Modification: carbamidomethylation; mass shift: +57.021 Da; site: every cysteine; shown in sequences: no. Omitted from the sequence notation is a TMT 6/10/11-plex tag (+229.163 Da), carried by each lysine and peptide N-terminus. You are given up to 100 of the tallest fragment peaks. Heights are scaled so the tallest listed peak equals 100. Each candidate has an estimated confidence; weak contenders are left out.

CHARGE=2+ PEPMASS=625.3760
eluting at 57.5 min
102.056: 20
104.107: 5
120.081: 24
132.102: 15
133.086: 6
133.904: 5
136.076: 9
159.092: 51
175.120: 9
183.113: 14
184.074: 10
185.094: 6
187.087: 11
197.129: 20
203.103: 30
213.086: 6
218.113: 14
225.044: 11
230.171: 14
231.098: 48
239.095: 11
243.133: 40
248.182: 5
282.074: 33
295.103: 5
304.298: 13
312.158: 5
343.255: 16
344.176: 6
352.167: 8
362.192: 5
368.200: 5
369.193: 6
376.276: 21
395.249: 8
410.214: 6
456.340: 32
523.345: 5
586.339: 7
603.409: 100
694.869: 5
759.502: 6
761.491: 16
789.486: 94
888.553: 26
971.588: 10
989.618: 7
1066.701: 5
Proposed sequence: LLFWVTEI
Confidence: firm
Alternatives: none close
Modified residues: only the fixed ones | Mass error: +4.3 ppm | Backbone bonds with an ion: 6 of 7 | From protein: Nucleoporin Nup37 (Nup37, A6IFN4) | Position in protein: 319-326 | Taxon: Rattus norvegicus | Measured neutral mass: 1248.737 Da | Residues the ladder does not order: T6-E7
Marked peaks: 102.056 immonium E, 120.081 immonium F, 132.102 y1, 159.092 immonium W, 203.103 int. TE-CO, 213.086 int. TE-H2O, 230.171 cleaved tag, 231.098 int. TE, 243.133 y2-H2O, 343.255 b1, 362.192 y3, 456.340 b2, 603.409 b3, 761.491 a4, 789.486 b4, 888.553 b5, 971.588 b6-H2O

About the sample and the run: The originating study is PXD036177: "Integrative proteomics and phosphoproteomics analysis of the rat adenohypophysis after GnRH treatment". Sample organism: Rattus norvegicus. Recorded for this sample: material: adenohypophysis; multiplexed conditions: negative control and GnRH (gonadorelin) treated. Protease used: trypsin. Peptides were fragmented with HCD and the spectra were recorded on Q Exactive HF.